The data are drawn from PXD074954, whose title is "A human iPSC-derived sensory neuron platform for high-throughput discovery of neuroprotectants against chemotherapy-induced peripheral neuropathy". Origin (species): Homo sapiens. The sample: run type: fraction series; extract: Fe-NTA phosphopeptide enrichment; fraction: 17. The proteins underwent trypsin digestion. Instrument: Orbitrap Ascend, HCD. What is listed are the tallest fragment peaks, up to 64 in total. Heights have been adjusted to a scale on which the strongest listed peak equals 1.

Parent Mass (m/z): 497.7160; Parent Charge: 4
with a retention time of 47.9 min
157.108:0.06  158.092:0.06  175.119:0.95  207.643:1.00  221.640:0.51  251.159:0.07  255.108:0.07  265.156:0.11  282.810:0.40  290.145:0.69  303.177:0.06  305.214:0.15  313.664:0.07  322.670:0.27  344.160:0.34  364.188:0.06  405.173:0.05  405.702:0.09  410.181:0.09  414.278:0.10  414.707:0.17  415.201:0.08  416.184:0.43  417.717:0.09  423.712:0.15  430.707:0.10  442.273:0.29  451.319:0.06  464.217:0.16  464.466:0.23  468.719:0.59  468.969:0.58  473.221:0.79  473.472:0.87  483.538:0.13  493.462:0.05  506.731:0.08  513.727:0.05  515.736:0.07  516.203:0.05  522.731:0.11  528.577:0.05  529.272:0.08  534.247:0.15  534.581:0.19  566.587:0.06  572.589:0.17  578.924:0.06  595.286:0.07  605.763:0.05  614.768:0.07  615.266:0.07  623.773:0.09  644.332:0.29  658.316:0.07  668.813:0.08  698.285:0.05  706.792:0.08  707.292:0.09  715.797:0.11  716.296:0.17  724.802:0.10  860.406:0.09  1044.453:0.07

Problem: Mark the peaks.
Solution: y(1) +R at 175.119; y(2) +D at 290.145; y(3) +D at 405.173; y(6)++ +RRE at 423.712; y(6)+++ at 282.810; b(1) +(+304.21)-H at 442.273; b(1)++ at 221.640; b(2)++ +S at 265.156; b(3) +D at 644.332; b(3)++ at 322.670; b(5) +TD at 860.406; b(5)++ at 430.707; y(1)-H2O at 157.108; y(1)-NH3 at 158.092; y(4)-H2O at 516.203; y(6)-H2O++ at 414.707; y(6)-NH3++ at 415.201; y(8)-H3PO4++ at 515.736; y(10)-H3PO4++ at 623.773; y(12)-H3PO4++ at 724.802; b(3)-H2O++ at 313.664; b(4)-H2O++ at 364.188; b(7)-H3PO4 at 1044.453; b(7)-H3PO4++ at 522.731; a(1) at 414.278; parent-H3PO4++++ at 473.221; parent-NH3++++ at 493.462; tag ion at 305.214; parent-H3PO4++++ 13C at 473.472

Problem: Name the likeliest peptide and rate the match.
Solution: (+304.21)-HSDTDS(+79.97)DRREDDR - high, 98%

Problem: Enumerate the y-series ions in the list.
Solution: y1, y2, y3 and y6.

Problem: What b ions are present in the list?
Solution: b1, b2, b3 and b5.

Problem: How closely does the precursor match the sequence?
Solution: The error is -0.2 ppm relative to the theoretical m/z of 497.7161.